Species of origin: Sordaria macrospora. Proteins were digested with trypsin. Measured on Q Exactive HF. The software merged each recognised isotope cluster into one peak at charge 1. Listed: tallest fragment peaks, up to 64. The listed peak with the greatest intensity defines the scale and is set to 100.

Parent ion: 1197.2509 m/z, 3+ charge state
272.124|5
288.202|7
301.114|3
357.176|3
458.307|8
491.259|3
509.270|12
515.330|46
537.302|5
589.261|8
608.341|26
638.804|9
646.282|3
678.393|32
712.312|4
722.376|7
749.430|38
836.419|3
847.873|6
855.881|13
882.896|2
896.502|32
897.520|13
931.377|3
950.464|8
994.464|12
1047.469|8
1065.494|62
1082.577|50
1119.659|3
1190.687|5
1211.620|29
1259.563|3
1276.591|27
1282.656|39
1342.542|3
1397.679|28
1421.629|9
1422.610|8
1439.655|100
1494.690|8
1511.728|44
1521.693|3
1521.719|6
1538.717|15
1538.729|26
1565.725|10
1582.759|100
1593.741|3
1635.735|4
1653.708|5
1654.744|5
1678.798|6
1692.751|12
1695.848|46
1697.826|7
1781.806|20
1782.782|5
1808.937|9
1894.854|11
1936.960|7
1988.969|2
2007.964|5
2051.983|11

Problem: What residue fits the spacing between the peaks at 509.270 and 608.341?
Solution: They sit 99.071 apart, and that matches valine (V) (residue mass 99.068).

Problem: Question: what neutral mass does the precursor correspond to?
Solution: 3588.731 Da, where the mass equals 3 times (m/z − 1.00728).

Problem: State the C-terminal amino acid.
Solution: It is arginine (R).

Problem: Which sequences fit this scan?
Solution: APPGSVVNNNDPNYVDGALLANDAEWFAYGGLLR
Certainty: 0.98

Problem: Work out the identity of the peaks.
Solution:
1582.76: y14
1439.66: b14
1065.49: b11
1082.58: y9
1695.85: y15
515.33: y5
1511.73: y13
1282.66: y11
749.43: y7
896.50: y8
678.39: y6
1211.62: y10
1397.68: y12
1276.59: b13
608.34: b7
1538.73: b15
1781.81: b18
509.27: b6
1692.75: b17-18
1565.73: y14-17
1808.94: y16
1421.63: b14-18
458.31: y4
1494.69: y13-17
950.46: b10
1422.61: b14-17
589.26: int PNYVD
288.20: y2
722.38: b8
272.12: int VDG
537.30: int PPGSVV
2007.96: b20
1635.74: b16-18
836.42: b9
357.18: int DGAL
646.28: int PNYVDG
301.11: int AND
491.26: b6-18
1259.56: b13-17
1521.69: b15-17

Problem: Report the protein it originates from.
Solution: Uncharacterized protein (SMACR_09267, A0A8S8ZEP6), residues 104 to 137.

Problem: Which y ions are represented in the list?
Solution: y2, y4, y5, y6, y7, y8, y9, y10, y11, y12, y13, y14, y15 and y16.